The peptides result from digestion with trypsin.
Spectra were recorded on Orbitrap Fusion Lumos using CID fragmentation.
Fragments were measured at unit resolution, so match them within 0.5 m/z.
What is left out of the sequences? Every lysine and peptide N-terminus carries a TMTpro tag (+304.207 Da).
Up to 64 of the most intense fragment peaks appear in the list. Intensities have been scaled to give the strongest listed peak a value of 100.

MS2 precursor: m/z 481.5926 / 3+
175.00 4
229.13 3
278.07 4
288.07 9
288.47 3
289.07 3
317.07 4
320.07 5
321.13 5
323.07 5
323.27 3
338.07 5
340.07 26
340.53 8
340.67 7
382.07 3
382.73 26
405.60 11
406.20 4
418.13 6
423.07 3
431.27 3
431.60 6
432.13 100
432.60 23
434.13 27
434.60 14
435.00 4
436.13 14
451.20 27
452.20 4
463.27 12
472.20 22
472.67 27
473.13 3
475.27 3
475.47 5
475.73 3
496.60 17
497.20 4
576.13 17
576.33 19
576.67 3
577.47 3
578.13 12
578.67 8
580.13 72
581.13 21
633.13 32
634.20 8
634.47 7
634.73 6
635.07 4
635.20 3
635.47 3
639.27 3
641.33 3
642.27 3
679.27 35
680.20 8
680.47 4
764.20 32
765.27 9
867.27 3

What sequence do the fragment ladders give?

A neutral mass of 1441.756 Da follows from the precursor at m/z 481.5926 with charge 3+.

Take water plus a proton (19.018) as the start and read the y series from the C-terminus:
y1 175.00: +155.98 = R
y2 288.07: +113.07 = L/I
y3 451.20: +163.13 = Y
y4 580.13: +128.93 = E
y5 679.27: +99.14 = V
y7 867.27: +188.00 = a gap that may be G + M, or S + T (this step gives no order)
End of the y ladder to MH+: 575.49 = a gap that may be D + R, after taking off the terminal +304.21 (this step gives no order)

The b-ion series, read from the N-terminus, with a start of 1.007 (one proton):
b(n) 576.33: +575.32 = a gap that may be D + R, after taking off the terminal +304.21 (this step gives no order)
b(n) 633.13: +56.80 = G
b(n) 764.20: +131.07 = M

These singly charged ions give only part of the sequence: [gap 575.32]GMVEYLR. Read L as L or I.

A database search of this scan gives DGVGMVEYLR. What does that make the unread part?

575.32 Da is [TMTpro]-DGV, whose residues add up to 575.324.
Total: 1441.756 Da calculated, 1441.756 Da from the precursor.

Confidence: secure
Marked peaks: y1 at 175.00 | y2 at 288.07 | y5^2 at 340.07 | b5^2 at 382.73 | y6^2 at 405.60 | b6^2 at 432.13 | y7^2 at 434.60 | y3 at 451.20 | y3 13C at 452.20 | b7^2 at 496.60 | b3 at 576.33 | b8^2 at 578.13 | y4 at 580.13 | y4 13C at 581.13 | b4 at 633.13 | b4 13C at 634.20 | y5 at 679.27 | y5 13C at 680.20 | b5 at 764.20 | b5 13C at 765.27 | y7 at 867.27